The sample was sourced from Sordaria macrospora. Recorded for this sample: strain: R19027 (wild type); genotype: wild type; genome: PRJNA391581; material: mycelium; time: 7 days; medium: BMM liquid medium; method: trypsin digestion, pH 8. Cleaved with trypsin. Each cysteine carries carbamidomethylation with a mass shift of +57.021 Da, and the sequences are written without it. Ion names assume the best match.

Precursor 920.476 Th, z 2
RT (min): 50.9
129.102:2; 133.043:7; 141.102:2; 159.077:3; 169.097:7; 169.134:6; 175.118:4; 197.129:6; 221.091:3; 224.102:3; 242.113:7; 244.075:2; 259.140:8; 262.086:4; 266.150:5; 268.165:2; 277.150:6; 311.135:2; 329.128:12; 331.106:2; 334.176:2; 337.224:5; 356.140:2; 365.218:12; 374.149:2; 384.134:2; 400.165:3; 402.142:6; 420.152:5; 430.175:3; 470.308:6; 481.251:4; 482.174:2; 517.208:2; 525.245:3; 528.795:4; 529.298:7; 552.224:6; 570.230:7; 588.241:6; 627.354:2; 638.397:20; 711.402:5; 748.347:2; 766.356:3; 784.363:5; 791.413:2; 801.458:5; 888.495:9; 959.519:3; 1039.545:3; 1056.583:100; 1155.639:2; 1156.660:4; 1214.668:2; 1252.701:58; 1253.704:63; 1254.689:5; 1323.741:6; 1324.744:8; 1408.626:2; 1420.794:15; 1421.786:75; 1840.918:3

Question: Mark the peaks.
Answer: immonium C(cam) (133.043); PA-CO internal (141.102); b2 (159.077); PA internal (169.097); PV-CO internal (169.134); y1 (175.118); PV internal (197.129); b3-H2O (242.113); TC-H2O internal (244.075); TC internal (262.086); PAP internal (266.150); APV internal (268.165); CPA internal (329.128); PAPV internal (365.218); b4-H2O (402.142); b4 (420.152); TCPA internal (430.175); y4 (470.308); b5 (517.208); y10²⁺ (528.795); b6-H2O (570.230); b6 (588.241); y6 (638.397); b8-H2O (766.356); b8 (784.363); y7 (801.458); y8 (888.495); y9 (959.519); y10-NH3 (1039.545); y10 (1056.583); y11 (1155.639); y12 (1252.701); y12 isotope (1253.704); y13 (1323.741); y13 isotope (1324.744); y14 (1420.794)

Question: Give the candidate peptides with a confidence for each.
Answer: ASTCPAPVPASYPAPVVR (prob. 99%)